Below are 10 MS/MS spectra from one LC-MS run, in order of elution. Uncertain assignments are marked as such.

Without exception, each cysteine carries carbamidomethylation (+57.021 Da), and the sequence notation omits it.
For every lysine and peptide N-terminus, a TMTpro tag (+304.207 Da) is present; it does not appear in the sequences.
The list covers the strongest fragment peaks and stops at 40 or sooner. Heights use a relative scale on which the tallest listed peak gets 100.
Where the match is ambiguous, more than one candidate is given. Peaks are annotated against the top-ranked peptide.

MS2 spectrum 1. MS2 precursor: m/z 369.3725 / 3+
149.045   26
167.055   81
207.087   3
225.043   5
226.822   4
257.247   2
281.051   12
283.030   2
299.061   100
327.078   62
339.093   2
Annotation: -
Candidates: not identified
Observed mass: 1105.096 Da

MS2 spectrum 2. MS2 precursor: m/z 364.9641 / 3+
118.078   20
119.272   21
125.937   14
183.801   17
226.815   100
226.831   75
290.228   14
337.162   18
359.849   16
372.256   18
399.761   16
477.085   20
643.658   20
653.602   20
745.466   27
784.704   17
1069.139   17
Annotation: -
Candidates: not identified
Observed mass: 1091.870 Da

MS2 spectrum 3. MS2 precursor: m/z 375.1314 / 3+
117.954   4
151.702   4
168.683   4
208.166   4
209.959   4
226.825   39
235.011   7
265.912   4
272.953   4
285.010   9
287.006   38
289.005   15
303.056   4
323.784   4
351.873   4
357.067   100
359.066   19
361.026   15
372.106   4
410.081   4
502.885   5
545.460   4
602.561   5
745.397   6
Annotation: -
Candidates: unidentified
Observed mass: 1122.372 Da

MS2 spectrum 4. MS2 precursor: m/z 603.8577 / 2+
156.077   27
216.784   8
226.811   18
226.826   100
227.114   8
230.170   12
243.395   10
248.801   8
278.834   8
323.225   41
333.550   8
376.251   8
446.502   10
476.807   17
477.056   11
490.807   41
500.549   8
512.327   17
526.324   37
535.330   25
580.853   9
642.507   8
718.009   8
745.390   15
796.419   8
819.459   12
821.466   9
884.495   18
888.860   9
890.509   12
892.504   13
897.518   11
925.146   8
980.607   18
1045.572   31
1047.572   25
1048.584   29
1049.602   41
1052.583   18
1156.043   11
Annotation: -
Candidates: no reliable match
Observed mass: 1205.701 Da

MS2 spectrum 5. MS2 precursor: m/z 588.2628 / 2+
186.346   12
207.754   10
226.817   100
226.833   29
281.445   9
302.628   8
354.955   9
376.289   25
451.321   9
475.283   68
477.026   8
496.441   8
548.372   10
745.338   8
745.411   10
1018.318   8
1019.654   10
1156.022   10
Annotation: -
Candidates: unknown
Observed mass: 1174.511 Da

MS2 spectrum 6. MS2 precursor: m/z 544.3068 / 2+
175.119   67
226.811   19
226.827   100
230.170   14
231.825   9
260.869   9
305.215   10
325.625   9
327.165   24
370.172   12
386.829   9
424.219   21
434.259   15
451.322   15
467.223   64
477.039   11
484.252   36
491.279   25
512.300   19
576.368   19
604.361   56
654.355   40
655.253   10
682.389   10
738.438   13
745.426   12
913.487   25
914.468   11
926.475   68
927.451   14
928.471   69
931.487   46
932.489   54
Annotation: -
Candidates: not identified
Observed mass: 1086.599 Da

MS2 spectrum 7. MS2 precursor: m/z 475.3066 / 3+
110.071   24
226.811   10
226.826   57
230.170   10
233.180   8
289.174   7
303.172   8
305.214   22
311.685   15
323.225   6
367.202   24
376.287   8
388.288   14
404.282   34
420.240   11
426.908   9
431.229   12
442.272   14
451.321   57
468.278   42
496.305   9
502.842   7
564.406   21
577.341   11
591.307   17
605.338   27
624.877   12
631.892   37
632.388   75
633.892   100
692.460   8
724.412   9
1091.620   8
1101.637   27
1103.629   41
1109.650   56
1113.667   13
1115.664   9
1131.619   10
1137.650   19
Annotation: -
Candidates: not identified
Observed mass: 1422.898 Da

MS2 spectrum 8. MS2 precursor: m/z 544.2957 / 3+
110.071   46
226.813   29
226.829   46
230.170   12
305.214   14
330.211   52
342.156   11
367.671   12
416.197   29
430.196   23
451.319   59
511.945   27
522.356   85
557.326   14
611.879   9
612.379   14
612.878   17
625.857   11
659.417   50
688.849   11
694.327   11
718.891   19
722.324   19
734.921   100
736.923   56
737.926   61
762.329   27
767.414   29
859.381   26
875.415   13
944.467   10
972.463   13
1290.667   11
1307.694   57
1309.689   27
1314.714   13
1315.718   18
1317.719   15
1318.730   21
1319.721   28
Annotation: -
Candidates: unidentified
Observed mass: 1629.865 Da

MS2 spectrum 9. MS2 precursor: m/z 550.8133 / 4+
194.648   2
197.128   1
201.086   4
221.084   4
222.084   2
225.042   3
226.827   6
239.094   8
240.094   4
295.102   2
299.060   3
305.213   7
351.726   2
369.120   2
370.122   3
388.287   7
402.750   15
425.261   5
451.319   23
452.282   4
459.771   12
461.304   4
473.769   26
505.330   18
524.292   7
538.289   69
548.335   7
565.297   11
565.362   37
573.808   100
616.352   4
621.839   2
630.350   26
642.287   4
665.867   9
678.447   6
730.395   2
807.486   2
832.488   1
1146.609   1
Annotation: -
Candidates: unknown
Observed mass: 2199.224 Da

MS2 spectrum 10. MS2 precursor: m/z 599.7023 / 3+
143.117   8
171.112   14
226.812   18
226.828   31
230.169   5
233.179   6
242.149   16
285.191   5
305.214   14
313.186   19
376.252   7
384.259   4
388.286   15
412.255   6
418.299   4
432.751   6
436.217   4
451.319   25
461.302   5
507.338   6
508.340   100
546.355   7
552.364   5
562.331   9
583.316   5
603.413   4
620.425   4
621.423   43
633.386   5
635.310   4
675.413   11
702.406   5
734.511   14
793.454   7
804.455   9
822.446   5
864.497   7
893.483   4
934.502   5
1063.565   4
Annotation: -
Candidates: none found
Observed mass: 1796.085 Da

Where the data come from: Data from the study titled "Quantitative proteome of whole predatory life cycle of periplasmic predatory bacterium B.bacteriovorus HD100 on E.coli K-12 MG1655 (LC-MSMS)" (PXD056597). This one is from Bdellovibrio bacteriovorus HD100. Sample conditions: strain: HD100 and K-12 MG1655; material: cell pellet; genotype: wild type; medium: Ca/HEPES buffer. The protease used was trypsin. The instrument was Orbitrap Fusion Lumos.